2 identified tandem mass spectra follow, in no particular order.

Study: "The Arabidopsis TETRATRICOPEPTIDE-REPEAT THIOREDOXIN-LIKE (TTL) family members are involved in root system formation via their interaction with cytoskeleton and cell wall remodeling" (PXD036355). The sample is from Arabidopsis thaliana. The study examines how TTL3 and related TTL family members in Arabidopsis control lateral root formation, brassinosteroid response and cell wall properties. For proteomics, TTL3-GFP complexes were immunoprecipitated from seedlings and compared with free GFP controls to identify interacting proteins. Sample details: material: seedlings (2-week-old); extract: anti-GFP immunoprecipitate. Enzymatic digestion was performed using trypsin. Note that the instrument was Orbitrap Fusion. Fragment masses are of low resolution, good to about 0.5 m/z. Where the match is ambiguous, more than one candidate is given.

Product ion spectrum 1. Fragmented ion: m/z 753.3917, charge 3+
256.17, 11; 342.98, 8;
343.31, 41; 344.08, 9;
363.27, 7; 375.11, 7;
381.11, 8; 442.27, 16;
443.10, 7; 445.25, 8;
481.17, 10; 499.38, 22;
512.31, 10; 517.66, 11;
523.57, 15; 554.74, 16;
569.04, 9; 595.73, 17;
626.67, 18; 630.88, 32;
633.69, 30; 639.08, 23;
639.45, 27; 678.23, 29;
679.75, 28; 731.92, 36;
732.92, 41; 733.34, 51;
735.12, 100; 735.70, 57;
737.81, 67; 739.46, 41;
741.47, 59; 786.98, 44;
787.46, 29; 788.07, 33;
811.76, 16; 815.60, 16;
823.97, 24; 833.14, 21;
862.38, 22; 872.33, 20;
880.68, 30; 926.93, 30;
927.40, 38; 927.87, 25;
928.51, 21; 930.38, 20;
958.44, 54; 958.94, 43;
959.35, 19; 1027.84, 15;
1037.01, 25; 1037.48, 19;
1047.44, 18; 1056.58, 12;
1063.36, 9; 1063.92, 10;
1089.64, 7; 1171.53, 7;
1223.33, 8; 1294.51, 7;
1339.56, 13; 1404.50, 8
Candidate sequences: {"SVEEASNAM[Oxidation]ALDGIILEGVPVK": 0.90}
Formula: C97H164N24O35S
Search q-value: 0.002
Observed mass: 2257.153 Da
Peaks accounted for:
256.17, 11 "n/a"; 342.98, 8 "n/a";
343.31, 41 "y3"; 344.08, 9 "n/a";
363.27, 7 "n/a"; 375.11, 7 "n/a";
381.11, 8 "n/a"; 442.27, 16 "y4";
443.10, 7 "y4 isotope"; 445.25, 8 "b4";
481.17, 10 "n/a"; 499.38, 22 "y5";
512.31, 10 "n/a"; 517.66, 11 "n/a";
523.57, 15 "n/a"; 554.74, 16 "n/a";
569.04, 9 "n/a"; 595.73, 17 "n/a";
626.67, 18 "n/a"; 630.88, 32 "n/a";
633.69, 30 "n/a"; 639.08, 23 "n/a";
639.45, 27 "n/a"; 678.23, 29 "n/a";
679.75, 28 "n/a"; 731.92, 36 "n/a";
732.92, 41 "n/a"; 733.34, 51 "n/a";
735.12, 100 "n/a"; 735.70, 57 "y14^2";
737.81, 67 "n/a"; 739.46, 41 "n/a";
741.47, 59 "y7"; 786.98, 44 "n/a";
787.46, 29 "n/a"; 788.07, 33 "n/a";
811.76, 16 "n/a"; 815.60, 16 "n/a";
823.97, 24 "n/a"; 833.14, 21 "n/a";
862.38, 22 "n/a"; 872.33, 20 "y17^2";
880.68, 30 "b17^2"; 926.93, 30 "n/a";
927.40, 38 "n/a"; 927.87, 25 "n/a";
928.51, 21 "n/a"; 930.38, 20 "n/a";
958.44, 54 "b19^2"; 958.94, 43 "n/a";
959.35, 19 "n/a"; 1027.84, 15 "n/a";
1037.01, 25 "y20^2"; 1037.48, 19 "n/a";
1047.44, 18 "n/a"; 1056.58, 12 "b21^2";
1063.36, 9 "n/a"; 1063.92, 10 "n/a";
1089.64, 7 "n/a"; 1171.53, 7 "n/a";
1223.33, 8 "n/a"; 1294.51, 7 "n/a";
1339.56, 13 "n/a"; 1404.50, 8 "b14"

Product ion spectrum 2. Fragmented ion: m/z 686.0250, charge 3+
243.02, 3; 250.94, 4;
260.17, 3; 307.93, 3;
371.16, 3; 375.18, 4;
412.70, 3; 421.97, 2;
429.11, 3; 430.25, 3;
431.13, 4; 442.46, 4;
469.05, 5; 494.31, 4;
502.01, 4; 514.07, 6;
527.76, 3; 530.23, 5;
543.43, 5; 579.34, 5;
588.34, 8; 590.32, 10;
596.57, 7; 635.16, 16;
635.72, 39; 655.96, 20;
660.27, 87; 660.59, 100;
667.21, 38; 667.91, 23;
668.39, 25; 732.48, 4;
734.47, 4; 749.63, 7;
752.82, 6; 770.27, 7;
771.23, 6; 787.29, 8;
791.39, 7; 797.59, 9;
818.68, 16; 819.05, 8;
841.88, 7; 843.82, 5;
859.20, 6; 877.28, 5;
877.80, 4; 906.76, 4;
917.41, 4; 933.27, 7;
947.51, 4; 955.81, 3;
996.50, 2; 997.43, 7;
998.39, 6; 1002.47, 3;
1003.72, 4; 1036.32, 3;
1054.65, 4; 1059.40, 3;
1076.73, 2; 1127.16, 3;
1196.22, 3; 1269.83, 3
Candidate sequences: {"IEETNSLPLGWEVNVDLK": 0.90}
Formula: C92H146N22O31
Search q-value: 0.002
Observed mass: 2055.053 Da
Peaks accounted for:
243.02, 3 "b2"; 250.94, 4 "n/a";
260.17, 3 "y2"; 307.93, 3 "n/a";
371.16, 3 "n/a"; 375.18, 4 "y3";
412.70, 3 "n/a"; 421.97, 2 "n/a";
429.11, 3 "n/a"; 430.25, 3 "n/a";
431.13, 4 "n/a"; 442.46, 4 "n/a";
469.05, 5 "n/a"; 494.31, 4 "n/a";
502.01, 4 "n/a"; 514.07, 6 "n/a";
527.76, 3 "b10^2"; 530.23, 5 "y9^2";
543.43, 5 "n/a"; 579.34, 5 "n/a";
588.34, 8 "y5"; 590.32, 10 "n/a";
596.57, 7 "n/a"; 635.16, 16 "n/a";
635.72, 39 "y11^2"; 655.96, 20 "n/a";
660.27, 87 "n/a"; 660.59, 100 "n/a";
667.21, 38 "n/a"; 667.91, 23 "n/a";
668.39, 25 "n/a"; 732.48, 4 "n/a";
734.47, 4 "n/a"; 749.63, 7 "n/a";
752.82, 6 "n/a"; 770.27, 7 "b7-17";
771.23, 6 "n/a"; 787.29, 8 "b7";
791.39, 7 "n/a"; 797.59, 9 "n/a";
818.68, 16 "n/a"; 819.05, 8 "n/a";
841.88, 7 "n/a"; 843.82, 5 "n/a";
859.20, 6 "n/a"; 877.28, 5 "n/a";
877.80, 4 "n/a"; 906.76, 4 "n/a";
917.41, 4 "n/a"; 933.27, 7 "n/a";
947.51, 4 "n/a"; 955.81, 3 "n/a";
996.50, 2 "n/a"; 997.43, 7 "b9";
998.39, 6 "n/a"; 1002.47, 3 "y8";
1003.72, 4 "n/a"; 1036.32, 3 "n/a";
1054.65, 4 "b10"; 1059.40, 3 "y9";
1076.73, 2 "n/a"; 1127.16, 3 "n/a";
1196.22, 3 "n/a"; 1269.83, 3 "n/a"